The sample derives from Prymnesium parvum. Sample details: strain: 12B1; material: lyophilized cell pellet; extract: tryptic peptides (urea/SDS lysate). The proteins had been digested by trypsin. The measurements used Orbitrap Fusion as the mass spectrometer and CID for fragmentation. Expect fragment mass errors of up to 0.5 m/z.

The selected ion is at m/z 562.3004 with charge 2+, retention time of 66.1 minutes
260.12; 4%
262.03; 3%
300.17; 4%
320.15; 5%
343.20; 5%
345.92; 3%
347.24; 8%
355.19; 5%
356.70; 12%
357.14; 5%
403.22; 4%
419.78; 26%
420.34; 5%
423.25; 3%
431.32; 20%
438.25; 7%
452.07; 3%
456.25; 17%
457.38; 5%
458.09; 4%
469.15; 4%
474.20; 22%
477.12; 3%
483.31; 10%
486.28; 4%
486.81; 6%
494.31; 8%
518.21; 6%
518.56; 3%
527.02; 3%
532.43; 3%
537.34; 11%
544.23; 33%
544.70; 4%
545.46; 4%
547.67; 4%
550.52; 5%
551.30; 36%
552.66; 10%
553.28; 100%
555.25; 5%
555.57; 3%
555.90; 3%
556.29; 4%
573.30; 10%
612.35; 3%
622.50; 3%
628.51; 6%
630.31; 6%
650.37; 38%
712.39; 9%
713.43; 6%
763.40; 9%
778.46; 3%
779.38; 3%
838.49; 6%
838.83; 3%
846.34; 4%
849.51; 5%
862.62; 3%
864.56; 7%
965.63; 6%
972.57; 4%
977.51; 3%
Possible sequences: {"SATTLVGFAEK": "near certain"}
Mods: none
Precursor error: -5.2 ppm
Backbone bonds with an ion: 8 of 10
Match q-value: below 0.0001
Protein match: NADAR domain-containing protein (AB1Y20_014034, A0AB34IEZ4)
Residues: 64-74
Species: Prymnesium parvum
Measured neutral mass: 1122.586 Da
Residues the ladder does not order: S1-A2, A9-E10
Interpreted peaks: b3 at 260.12, b4-H2O at 343.20, y3 at 347.24, b5-H2O at 456.25, b5-H2O 13C at 457.38, b5 at 474.20, y9^2 at 483.31, y4 at 494.31, y5 at 551.30, p-H2O^2 at 553.28, b6-H2O at 555.25, b6 at 573.30, b7-H2O at 612.35, b7 at 630.31, y6 at 650.37, y7 at 763.40, y8 at 864.56, y9 at 965.63, b10 at 977.51